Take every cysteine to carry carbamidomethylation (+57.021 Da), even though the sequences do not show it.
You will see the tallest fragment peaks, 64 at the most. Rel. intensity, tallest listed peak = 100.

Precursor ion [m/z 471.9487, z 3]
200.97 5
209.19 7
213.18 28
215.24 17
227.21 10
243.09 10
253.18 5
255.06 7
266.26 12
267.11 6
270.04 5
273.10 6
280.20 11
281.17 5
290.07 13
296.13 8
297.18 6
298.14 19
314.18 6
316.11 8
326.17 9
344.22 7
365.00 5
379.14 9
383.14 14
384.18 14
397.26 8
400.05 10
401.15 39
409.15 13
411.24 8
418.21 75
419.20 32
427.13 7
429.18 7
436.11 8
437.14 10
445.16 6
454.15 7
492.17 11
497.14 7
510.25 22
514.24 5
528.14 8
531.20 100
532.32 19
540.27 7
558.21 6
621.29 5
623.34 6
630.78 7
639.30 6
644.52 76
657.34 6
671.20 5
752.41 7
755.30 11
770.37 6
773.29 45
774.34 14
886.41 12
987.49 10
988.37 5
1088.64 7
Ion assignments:
- 290.07: y2 +DR
- 418.21: y3 +Q
- 531.20: y4 +I
- 266.26: y4^2
- 644.52: y5 +I
- 773.29: y6 +E
- 886.41: y7 +L
- 987.49: y8 +T
- 1088.64: y9 +T
- 213.18: b2 +IV
- 326.17: b3 +L
- 427.13: b4 +T
- 528.14: b5 +T
- 770.37: b7 +LE
- 273.10: y2-17
- 400.05: y3-18
- 401.15: y3-17
- 514.24: y4-17
- 755.30: y6-18
- 409.15: b4-18
- 510.25: b5-18
- 623.34: b6-18
- 752.41: b7-18
- 298.14: a3
- 532.32: y4+i
- 774.34: y6+i
- 988.37: y8+i
Peptide call: IVLTTLEIIQDR (very strong, 99%)
Molecular formula: C63H112N16O20
Precursor error: +0.3 ppm
Backbone bonds with an ion: 9 of 11
Precursor neutral mass: 1412.824 Da

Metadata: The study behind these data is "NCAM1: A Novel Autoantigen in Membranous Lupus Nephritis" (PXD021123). Biological source: Homo sapiens. The protease here was trypsin. The instrument in this experiment was Orbitrap Fusion Lumos. Fragment masses are of low resolution, good to about 0.5 m/z.